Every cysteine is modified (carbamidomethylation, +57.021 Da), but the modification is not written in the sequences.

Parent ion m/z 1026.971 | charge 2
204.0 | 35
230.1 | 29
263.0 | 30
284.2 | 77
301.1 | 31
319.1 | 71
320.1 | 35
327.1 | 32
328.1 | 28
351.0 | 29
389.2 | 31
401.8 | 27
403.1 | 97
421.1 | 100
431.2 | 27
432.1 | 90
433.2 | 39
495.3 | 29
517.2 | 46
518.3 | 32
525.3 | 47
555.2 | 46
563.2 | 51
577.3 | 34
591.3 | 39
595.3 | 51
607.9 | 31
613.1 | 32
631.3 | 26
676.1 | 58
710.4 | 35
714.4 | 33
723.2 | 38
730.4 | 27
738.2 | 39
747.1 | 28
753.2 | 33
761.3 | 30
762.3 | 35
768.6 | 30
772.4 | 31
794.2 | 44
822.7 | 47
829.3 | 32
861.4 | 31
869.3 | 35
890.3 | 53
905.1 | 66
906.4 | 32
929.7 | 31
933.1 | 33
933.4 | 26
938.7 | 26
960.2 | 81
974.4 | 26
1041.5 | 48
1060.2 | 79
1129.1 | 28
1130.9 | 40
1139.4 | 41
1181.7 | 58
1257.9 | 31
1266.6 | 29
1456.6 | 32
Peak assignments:
- 204.0: y2
- 319.1: y3
- 432.1: y4
- 595.3: y5
- 762.3: b7
- 301.1: y3-H2O
- 577.3: y5-H2O
- 431.2: b4-H2O
Proposed sequence: EGDFILSSGQSSSYYIN[Deamidated]GK - fair, 70%; anything else - speculative, 30%
Neutral mass: 2051.927 Da

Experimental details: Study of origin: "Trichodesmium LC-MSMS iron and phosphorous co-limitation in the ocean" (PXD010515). This one is from Trichodesmium erythraeum IMS101. Recorded for this sample: strain: IMS101. Proteins were proteolysed with trypsin. Mass spectrometer: Orbitrap Fusion. Fragment tolerance: 0.5 m/z.